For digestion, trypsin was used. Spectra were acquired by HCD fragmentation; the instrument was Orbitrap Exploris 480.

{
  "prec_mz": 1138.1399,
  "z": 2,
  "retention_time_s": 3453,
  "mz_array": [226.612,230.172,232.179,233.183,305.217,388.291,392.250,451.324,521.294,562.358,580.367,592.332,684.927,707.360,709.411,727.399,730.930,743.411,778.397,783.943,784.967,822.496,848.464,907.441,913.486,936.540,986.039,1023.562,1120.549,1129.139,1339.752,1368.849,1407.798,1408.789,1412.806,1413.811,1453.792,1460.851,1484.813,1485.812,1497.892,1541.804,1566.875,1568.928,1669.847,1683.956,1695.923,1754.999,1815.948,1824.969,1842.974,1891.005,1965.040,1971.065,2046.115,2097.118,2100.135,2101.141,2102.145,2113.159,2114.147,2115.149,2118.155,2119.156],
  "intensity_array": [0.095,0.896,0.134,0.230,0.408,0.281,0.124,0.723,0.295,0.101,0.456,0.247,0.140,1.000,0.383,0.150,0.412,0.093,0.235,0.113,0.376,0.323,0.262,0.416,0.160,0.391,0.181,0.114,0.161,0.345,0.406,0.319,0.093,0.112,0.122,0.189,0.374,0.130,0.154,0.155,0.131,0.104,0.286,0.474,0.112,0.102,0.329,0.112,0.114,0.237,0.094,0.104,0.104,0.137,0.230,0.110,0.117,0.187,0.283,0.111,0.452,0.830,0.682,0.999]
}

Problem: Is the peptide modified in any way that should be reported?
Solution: Yes, as follows: a TMTpro tag on the N-terminus, a TMTpro tag on K7 and a TMTpro tag on K12.

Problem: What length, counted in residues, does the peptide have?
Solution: Number of residues: 12.

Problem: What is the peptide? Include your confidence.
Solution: [TMTpro]-SEADAEK[TMTpro]NLEEK[TMTpro] (near certain, 99%)

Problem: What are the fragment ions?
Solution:
m/z 707.360: b4
m/z 451.324: y1
m/z 1568.928: y8
m/z 580.367: y2
m/z 907.441: b6
m/z 305.217: intact tag
m/z 1339.752: b7
m/z 936.540: y5
m/z 709.411: y3
m/z 784.967: y8++
m/z 1453.792: b8
m/z 1129.139: parent-H2O++
m/z 1695.923: b10
m/z 822.496: y4
m/z 1368.849: y6
m/z 521.294: b2
m/z 1566.875: b9
m/z 848.464: b10++
m/z 592.332: b3
m/z 1824.969: b11
m/z 778.397: b5
m/z 727.399: b8++
m/z 684.927: y6++
m/z 1497.892: y7
m/z 392.250: b1
m/z 783.943: b9++
m/z 1754.999: y10
m/z 1683.956: y9
m/z 562.358: y2-H2O

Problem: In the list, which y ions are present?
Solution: y1, y2, y3, y4, y5, y6, y7, y8, y9 and y10.

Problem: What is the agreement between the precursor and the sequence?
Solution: Theoretical m/z = 1138.1335, thus error = +5.6 ppm.